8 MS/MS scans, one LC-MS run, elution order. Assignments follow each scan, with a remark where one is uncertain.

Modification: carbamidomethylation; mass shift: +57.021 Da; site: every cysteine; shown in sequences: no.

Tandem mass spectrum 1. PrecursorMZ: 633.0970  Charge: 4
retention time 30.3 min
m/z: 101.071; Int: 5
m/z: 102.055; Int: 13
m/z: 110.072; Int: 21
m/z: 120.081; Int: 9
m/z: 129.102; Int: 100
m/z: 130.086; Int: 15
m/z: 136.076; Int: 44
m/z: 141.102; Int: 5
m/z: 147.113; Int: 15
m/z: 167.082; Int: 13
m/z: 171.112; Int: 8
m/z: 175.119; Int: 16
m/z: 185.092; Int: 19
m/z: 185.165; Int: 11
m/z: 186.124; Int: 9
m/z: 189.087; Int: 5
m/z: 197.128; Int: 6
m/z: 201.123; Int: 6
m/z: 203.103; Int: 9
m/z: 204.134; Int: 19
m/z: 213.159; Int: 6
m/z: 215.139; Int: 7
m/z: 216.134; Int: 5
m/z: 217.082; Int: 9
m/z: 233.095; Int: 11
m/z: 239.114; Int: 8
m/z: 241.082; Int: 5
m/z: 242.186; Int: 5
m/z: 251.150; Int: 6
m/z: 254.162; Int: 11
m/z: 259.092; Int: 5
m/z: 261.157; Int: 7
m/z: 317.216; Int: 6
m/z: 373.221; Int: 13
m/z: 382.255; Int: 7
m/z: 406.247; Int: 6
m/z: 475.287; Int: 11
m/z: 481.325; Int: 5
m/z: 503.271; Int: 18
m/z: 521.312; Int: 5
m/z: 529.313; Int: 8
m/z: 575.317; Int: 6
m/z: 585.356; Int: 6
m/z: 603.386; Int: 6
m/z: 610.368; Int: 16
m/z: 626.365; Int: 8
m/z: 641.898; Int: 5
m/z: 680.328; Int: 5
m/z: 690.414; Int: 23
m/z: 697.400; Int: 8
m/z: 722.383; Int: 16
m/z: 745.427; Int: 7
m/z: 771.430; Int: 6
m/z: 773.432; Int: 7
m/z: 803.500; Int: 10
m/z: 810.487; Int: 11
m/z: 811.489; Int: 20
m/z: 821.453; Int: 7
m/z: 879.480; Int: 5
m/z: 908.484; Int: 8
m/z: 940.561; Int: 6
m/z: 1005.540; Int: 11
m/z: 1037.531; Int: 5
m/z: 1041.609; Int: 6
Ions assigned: 147.113: y1 +K | 204.134: y2 +G | 317.216: y3 +L | 475.287: y5 +GT | 603.386: y6 +K | 690.414: y7 +S | 803.500: y8 +I | 940.561: y9 +H | 1041.609: y10 +T | 521.312: y10 2+ | 585.356: y11 2+ +K | 641.898: y12 2+ +L | 254.162: b2 +RP | 382.255: b3 +K | 481.325: b4 +V | 610.368: b5 +E | 773.432: b6 +Y | 129.102: y1-H2O | 130.086: y1-NH3 | 186.124: y2-H2O | 201.123: y4-NH3 2+ | 102.055: immonium E | 110.072: immonium H | 136.076: immonium Y
Peptide matches: {"RPKVEYSEEELKTHISKGTLGK": "99%"}
Modified residues: none | Matched intensity: 52% | Protein's organism: Homo sapiens

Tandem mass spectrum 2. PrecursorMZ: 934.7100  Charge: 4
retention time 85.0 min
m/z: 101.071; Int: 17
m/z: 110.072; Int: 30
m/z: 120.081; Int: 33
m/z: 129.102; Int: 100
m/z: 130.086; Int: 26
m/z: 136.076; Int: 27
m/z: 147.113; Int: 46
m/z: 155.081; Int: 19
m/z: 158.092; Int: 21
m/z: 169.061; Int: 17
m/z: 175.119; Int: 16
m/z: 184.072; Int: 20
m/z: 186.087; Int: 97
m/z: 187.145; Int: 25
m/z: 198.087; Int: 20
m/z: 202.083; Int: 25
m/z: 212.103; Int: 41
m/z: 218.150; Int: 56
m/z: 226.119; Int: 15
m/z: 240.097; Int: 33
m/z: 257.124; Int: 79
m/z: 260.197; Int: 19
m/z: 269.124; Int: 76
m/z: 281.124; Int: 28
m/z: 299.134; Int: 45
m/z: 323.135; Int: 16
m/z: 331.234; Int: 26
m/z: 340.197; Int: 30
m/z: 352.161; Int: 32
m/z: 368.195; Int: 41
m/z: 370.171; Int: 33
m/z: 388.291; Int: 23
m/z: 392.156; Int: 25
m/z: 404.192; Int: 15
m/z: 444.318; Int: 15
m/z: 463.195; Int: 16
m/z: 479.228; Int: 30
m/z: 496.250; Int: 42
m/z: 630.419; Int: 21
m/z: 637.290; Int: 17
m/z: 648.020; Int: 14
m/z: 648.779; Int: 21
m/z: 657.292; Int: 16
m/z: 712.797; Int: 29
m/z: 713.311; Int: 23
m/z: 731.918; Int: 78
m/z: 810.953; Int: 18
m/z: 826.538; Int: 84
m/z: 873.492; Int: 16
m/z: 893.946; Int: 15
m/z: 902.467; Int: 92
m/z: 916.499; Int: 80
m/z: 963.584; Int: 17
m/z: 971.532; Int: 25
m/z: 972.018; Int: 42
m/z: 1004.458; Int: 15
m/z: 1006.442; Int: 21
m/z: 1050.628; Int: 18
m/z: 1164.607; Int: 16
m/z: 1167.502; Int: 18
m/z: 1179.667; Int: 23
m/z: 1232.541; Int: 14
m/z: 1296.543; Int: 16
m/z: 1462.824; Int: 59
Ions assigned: 147.113: y1 +K | 260.197: y2 +L | 388.291: y3 +K | 630.419: y5 +LE | 826.538: y7 +PV | 1050.628: y9 +SH | 1179.667: y10 +E | 1462.824: y13 +PSV | 731.918: y13 2+ | 810.953: y15 2+ +SA | 916.499: y17 2+ +PN | 186.087: b2 +NA | 257.124: b3 +A | 404.192: b4 +F | 129.102: y1-H2O | 130.086: y1-NH3 | 971.532: y18-H2O 2+ | 972.018: y18-NH3 2+ | 169.061: b2-NH3 | 240.097: b3-NH3 | 158.092: a2 | 155.081: PG internal | 184.072: SN-H2O internal | 202.083: SN internal | 212.103: PN internal | 226.119: QP internal | 269.124: PGN internal | 281.124: NSP-H2O internal | 299.134: NSP internal | 368.195: PGNV internal | 370.171: PNSA internal | 496.250: PGNVQ internal | 637.290: PSVESH internal | 101.071: immonium Q | 110.072: immonium H | 120.081: immonium F
Peptide matches: {"NAAFGQSGGAGSDSNSPGNVQPNSAPSVESHPVLEKLK as its M+1 isotope": "70%", "NAAFGQSGGAGSDSNSPGN(deam)VQPNSAPSVESHPVLEKLK": "10%", "NAAFGQSGGAGSDSNSPGNVQ(deam)PNSAPSVESHPVLEKLK": "5%", "none of these": "15%"}
Protein's organism: Homo sapiens

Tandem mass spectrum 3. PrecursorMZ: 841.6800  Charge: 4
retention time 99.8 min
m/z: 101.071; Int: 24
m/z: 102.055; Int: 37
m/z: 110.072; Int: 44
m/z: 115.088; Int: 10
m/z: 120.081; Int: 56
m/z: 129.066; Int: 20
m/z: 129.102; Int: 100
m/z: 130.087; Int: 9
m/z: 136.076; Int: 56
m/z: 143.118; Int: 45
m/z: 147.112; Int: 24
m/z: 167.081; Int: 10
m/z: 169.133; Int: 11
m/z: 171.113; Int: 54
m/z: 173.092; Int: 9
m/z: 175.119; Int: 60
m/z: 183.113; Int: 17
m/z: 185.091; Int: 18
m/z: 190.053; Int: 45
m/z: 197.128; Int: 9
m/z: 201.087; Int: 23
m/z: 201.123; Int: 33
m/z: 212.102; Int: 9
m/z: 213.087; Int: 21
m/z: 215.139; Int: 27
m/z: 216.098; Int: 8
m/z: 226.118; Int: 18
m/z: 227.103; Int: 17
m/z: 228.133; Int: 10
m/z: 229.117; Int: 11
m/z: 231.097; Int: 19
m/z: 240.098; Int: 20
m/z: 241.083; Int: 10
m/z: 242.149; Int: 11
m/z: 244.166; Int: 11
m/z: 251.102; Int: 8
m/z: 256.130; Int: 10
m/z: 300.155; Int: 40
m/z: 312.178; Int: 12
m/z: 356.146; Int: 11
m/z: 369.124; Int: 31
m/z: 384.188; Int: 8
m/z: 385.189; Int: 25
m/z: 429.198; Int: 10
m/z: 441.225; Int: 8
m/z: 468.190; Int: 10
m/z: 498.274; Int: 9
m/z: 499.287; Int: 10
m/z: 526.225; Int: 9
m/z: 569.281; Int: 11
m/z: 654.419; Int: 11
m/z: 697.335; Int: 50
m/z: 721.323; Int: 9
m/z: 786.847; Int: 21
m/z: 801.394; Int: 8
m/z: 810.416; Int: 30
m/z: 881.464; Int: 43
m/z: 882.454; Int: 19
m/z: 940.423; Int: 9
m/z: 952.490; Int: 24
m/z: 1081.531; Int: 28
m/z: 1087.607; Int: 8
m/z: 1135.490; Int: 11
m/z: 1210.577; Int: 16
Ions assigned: 175.119: y1 +R | 312.178: y2 +H | 441.225: y3 +E | 569.281: y4 +Q | 697.335: y5 +Q | 810.416: y6 +I | 881.464: y7 +A | 952.490: y8 +A | 1081.531: y9 +E | 1210.577: y10 +E | 171.113: b2 +VA | 300.155: b3 +E | 143.118: a2 | 429.198: AEVE internal | 101.071: immonium Q | 102.055: immonium E | 110.072: immonium H
Peptide matches: {"VAEVEGEQVDNKAKLEATLQEEAAIQQEHR as its M+1 isotope": "90%"}
Modified residues: none | Matched intensity: 38% | Protein's organism: Homo sapiens

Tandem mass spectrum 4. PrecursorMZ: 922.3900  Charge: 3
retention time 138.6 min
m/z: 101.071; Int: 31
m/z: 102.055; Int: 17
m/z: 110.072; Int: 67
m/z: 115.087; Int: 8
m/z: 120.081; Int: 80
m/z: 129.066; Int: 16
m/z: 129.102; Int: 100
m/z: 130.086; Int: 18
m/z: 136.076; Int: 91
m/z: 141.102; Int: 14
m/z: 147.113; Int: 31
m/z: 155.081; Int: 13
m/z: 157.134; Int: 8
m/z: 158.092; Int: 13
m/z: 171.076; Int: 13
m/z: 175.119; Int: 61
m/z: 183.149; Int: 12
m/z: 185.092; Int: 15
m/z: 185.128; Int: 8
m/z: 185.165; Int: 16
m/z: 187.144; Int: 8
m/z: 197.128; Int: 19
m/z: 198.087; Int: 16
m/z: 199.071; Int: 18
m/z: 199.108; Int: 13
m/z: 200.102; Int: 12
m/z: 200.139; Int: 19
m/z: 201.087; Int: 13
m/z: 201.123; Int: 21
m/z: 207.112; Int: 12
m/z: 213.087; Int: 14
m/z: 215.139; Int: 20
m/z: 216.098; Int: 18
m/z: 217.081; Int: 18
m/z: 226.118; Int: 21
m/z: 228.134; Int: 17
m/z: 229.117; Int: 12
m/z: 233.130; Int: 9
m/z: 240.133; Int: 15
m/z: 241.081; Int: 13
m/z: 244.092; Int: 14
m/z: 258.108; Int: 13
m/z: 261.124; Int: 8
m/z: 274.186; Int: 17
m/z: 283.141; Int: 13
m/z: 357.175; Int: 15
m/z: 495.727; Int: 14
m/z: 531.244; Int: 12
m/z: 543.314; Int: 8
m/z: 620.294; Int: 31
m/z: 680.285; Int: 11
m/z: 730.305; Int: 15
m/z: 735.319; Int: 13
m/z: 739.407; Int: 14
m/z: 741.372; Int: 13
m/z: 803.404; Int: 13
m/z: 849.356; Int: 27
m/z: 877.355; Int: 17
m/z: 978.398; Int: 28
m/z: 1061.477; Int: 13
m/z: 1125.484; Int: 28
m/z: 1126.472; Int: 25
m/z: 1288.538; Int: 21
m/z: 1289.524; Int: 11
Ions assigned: 175.119: y1 +R | 274.186: y2 +V | 620.294: y4 +CW | 735.319: y5 +D | 849.356: y6 +N | 978.398: y7 +E | 1125.484: y8 +F | 1288.538: y9 +Y | 680.285: y10 2+ +A | 877.355: b7 | 495.727: b8 2+ +L | 1061.477: b9 +A | 531.244: b9 2+ | 158.092: y1-NH3 | 730.305: b6-H2O | 157.134: LA-CO internal | 185.128: LA internal | 199.071: Q(deam)S-H2O internal | 201.087: AQ(deam) internal | 216.098: NE-CO internal | 217.081: Q(deam)S internal | 244.092: NE internal | 357.175: NEL internal | 102.055: immonium E | 110.072: immonium H | 120.081: immonium F | 136.076: immonium Y
Peptide matches: {"FPHHDNELAQ(deam)SEAYFENDCWVR": "55%", "FPHHDNELAQSEAYFENDCWVR as its M+1 isotope": "35%"}
Protein's organism: Homo sapiens

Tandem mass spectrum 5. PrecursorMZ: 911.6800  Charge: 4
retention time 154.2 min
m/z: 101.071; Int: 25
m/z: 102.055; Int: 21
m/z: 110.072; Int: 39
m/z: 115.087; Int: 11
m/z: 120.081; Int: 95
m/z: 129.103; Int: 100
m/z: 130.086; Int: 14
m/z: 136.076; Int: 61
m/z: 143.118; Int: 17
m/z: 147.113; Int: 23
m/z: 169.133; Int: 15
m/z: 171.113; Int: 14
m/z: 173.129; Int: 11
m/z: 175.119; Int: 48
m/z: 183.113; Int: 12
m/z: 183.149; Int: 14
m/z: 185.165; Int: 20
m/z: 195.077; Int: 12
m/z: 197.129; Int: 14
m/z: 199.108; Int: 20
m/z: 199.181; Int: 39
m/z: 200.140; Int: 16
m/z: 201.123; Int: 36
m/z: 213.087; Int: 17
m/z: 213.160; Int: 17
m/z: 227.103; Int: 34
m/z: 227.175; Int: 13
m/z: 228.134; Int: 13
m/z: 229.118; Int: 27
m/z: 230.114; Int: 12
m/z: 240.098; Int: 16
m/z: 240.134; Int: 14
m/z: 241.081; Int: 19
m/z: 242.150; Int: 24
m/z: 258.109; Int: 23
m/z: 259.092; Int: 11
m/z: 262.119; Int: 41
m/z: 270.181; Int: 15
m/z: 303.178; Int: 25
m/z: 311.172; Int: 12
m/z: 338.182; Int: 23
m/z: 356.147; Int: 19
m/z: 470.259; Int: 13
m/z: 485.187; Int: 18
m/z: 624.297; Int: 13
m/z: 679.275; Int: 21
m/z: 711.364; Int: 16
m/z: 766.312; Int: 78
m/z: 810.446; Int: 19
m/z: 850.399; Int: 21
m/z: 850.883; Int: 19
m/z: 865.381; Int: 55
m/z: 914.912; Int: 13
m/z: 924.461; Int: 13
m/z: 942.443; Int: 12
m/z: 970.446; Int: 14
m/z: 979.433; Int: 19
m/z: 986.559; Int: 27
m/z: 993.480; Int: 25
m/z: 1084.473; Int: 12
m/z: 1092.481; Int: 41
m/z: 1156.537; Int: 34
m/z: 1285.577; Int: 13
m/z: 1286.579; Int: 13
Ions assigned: 175.119: y1 +R | 303.178: y2 +Q | 679.275: y5 +SCE | 766.312: y6 +S | 865.381: y7 +V | 993.480: y8 +K | 1156.537: y9 +Y | 1285.577: y10 +E | 850.399: y14 2+ | 914.912: y15 2+ +E | 979.433: y16 2+ +E | 1092.481: y18 2+ +PE | 227.175: b2 +LL | 470.259: b5 +GAD | 711.364: b8-H2O | 810.446: b9-H2O | 199.181: a2 | 143.118: LG-CO internal | 171.113: LG internal | 173.129: TV-CO internal | 183.113: TV-H2O internal | 199.108: EP-CO internal | 200.140: NI-CO internal | 201.123: TV internal | 227.103: EP internal | 228.134: NI internal | 230.114: QE-CO internal | 240.098: QE-H2O internal | 241.081: EE-H2O internal | 242.150: IQ internal | 258.109: QE internal | 259.092: EE internal | 262.119: FN internal | 356.147: EPE internal | 485.187: EPEE internal | 101.071: immonium Q | 102.055: immonium E | 120.081: immonium F | 136.076: immonium Y | 1286.579: y10 isotope
Peptide matches: {"LLGADSATVFNIQEPEEETANQEYKVSSCEQR as its M+1 isotope": "90%"}
Modified residues: only the fixed ones | Matched intensity: 68% | Protein's organism: Homo sapiens

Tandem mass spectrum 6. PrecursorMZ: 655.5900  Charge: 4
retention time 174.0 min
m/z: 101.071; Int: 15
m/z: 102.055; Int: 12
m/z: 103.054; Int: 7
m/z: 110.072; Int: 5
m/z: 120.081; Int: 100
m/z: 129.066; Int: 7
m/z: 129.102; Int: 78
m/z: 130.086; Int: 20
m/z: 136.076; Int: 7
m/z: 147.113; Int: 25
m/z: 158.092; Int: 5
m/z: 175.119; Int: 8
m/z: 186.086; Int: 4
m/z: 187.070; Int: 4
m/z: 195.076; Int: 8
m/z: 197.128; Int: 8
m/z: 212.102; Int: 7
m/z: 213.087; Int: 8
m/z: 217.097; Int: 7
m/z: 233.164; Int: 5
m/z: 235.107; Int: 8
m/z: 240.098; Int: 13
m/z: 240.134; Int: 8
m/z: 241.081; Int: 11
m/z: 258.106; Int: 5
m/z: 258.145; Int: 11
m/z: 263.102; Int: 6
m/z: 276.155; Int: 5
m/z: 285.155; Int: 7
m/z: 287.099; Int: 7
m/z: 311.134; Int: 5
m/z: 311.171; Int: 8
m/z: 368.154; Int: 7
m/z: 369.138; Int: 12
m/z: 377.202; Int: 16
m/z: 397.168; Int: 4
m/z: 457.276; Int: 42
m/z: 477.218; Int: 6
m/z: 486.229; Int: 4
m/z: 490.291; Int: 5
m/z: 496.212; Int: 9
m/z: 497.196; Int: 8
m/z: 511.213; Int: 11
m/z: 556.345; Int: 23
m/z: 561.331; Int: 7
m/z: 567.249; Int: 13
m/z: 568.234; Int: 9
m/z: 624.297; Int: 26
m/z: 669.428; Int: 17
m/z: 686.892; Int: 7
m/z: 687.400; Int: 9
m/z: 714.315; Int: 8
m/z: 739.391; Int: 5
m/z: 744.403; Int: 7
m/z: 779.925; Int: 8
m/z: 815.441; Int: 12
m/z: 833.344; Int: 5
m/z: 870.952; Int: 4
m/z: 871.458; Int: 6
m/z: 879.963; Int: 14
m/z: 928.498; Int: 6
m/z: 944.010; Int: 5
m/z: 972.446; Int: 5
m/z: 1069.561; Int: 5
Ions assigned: 147.113: y1 +K | 276.155: y2 +E | 377.202: y3 +T | 490.291: y4 +L | 686.892: y12 2+ | 744.403: y13 2+ +D | 779.925: y14 2+ +A | 815.441: y15 2+ +A | 879.963: y16 2+ +E | 944.010: y17 2+ +K | 258.106: b2 +QE | 129.102: y1-H2O | 130.086: y1-NH3 | 258.145: y2-H2O | 870.952: y16-H2O 2+ | 871.458: y16-NH3 2+ | 240.098: b2-H2O | 241.081: b2-NH3 | 368.154: b3-H2O | 369.138: b3-NH3 | 496.212: b4-H2O | 497.196: b4-NH3 | 567.249: b5-H2O | 568.234: b5-NH3 | 714.315: b6-H2O | 972.446: b8-NH3 | 486.229: b8-H2O 2+ | 101.071: a1 | 187.070: AD internal | 102.055: immonium E | 120.081: immonium F
Peptide matches: {"QEQQAFKEAADTERLALQALTEK as its M+1 isotope": "90%"}
Modified residues: none | Matched intensity: 61% | Protein's organism: Homo sapiens

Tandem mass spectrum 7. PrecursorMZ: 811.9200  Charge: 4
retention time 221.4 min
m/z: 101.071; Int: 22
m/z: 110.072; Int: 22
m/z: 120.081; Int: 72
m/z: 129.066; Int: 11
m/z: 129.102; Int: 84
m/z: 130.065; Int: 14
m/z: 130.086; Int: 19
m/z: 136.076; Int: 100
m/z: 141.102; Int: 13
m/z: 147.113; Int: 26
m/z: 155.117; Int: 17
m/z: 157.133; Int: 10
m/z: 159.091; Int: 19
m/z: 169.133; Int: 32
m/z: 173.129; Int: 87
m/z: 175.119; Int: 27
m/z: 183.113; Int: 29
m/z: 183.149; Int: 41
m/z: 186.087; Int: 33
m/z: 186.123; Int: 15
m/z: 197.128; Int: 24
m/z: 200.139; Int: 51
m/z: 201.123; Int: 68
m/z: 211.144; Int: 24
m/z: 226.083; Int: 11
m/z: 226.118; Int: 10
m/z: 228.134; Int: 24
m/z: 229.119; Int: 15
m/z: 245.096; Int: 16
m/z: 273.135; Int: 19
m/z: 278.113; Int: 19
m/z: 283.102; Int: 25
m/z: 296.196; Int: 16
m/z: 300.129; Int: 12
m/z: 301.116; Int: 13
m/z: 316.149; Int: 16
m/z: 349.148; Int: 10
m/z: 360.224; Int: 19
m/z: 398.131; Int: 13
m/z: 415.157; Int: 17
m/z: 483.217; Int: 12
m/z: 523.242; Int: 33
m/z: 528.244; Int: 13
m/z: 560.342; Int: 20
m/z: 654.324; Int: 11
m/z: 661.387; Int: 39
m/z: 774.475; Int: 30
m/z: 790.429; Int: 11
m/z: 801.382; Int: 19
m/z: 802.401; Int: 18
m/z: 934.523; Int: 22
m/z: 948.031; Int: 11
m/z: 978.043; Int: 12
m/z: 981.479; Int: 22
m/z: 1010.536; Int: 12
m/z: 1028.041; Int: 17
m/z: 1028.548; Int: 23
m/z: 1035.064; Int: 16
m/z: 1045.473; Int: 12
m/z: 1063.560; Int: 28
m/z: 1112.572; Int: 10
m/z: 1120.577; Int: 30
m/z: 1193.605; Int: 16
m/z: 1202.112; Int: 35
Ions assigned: 147.113: y1 +K | 360.224: y3 +NV | 560.342: y5 +SL | 661.387: y6 +T | 774.475: y7 +L | 948.031: y16 2+ | 1028.041: y17 2+ +C | 1063.560: y18 2+ +A | 1120.577: y19 2+ +N | 1202.112: y20 2+ +Y | 201.123: b2 +LS | 129.102: y1-H2O | 130.086: y1-NH3 | 1193.605: y20-NH3 2+ | 183.113: b2-H2O | 296.196: b3-H2O | 173.129: a2 | 186.087: GQ internal | 200.139: NI-CO internal | 228.134: NI internal | 229.119: LD internal | 278.113: YN internal | 300.129: GQN internal | 301.116: DGQ internal | 316.149: SLD internal | 349.148: YNA internal | 415.157: DGQN internal | 101.071: immonium Q | 120.081: immonium F | 136.076: immonium Y | 1028.548: y17 2+ isotope
Peptide matches: {"LSLDGQNIYNACCTLRIDFSKLTSLNVK as its M+1 isotope": "90%"}
Modified residues: only the fixed ones | Matched intensity: 63% | Protein's organism: Homo sapiens

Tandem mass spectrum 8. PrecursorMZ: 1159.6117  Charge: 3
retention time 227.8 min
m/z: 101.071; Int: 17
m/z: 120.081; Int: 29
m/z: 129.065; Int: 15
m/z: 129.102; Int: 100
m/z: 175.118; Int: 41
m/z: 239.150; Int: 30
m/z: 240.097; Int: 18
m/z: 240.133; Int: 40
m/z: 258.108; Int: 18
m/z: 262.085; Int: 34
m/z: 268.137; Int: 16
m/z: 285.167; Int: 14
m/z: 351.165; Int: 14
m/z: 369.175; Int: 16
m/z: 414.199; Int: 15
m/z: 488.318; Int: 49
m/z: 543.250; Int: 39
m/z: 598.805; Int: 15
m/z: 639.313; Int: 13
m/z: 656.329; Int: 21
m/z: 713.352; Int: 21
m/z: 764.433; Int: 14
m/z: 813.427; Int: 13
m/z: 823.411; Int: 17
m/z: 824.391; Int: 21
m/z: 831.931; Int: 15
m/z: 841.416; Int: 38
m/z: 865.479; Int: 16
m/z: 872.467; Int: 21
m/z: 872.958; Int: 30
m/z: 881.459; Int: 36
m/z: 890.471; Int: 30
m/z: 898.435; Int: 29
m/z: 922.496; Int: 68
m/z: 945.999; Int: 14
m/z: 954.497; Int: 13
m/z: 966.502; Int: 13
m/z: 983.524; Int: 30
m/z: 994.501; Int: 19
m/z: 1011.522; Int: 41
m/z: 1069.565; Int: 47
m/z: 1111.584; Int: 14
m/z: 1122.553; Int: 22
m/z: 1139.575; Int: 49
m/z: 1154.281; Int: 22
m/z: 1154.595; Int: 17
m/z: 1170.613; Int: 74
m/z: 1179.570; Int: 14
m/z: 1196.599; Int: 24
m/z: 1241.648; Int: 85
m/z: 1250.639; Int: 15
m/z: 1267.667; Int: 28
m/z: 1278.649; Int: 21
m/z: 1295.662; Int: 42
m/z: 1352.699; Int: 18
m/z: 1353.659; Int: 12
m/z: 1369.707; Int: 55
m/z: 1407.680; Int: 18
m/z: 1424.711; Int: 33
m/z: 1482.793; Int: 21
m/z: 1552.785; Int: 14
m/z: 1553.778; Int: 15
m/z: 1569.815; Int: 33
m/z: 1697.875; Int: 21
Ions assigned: 175.118: y1 +R | 488.318: y4 +SIL | 764.433: y6 +FE | 865.479: y7 +T | 922.496: y8 +G | 1069.565: y9 +F | 1170.613: y10 +T | 1241.648: y11 +A | 1369.707: y12 +Q | 1482.793: y13 +L | 1569.815: y14 +S | 1697.875: y15 +Q | 285.167: b2 +QR | 543.250: b4 +EE | 656.329: b5 +L | 713.352: b6 +G | 841.416: b7 +Q | 898.435: b8 +G | 1011.522: b9 +L | 1139.575: b10 +Q | 1196.599: b11 +G | 598.805: b11 2+ | 1295.662: b12 +V | 1424.711: b13 +E | 1552.785: b14 +Q | 890.471: b16 2+ +KV | 954.497: b17 2+ +Q | 268.137: b2-NH3 | 639.313: b5-NH3 | 823.411: b7-H2O | 824.391: b7-NH3 | 994.501: b9-NH3 | 1122.553: b10-NH3 | 1179.570: b11-NH3 | 1278.649: b12-NH3 | 1407.680: b13-NH3 | 831.931: b15-H2O 2+ | 881.459: b16-H2O 2+ | 101.071: a1 | 983.524: a9 | 1111.584: a10 | 1267.667: a12 | 240.097: EQ-H2O internal | 258.108: EQ internal | 414.199: QGVE internal | 120.081: immonium F | 1553.778: b14 isotope
Peptide matches: {"QREELGQGLQGVEQKVQSLQATFGTFESILR": "99%"}
Modified residues: none | Matched intensity: 76% | Protein's organism: Homo sapiens

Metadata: The material is from Homo sapiens. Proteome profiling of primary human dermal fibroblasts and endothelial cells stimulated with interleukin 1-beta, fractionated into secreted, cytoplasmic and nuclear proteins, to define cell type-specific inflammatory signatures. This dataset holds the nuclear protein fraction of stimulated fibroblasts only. Sample details: material: fibroblast cells; treatment: interleukin 1-beta; extract: nuclear protein fraction; method: data-dependent LC-MS/MS, Q Exactive, label-free. Protease used: trypsin. Ion dissociation was performed by HCD.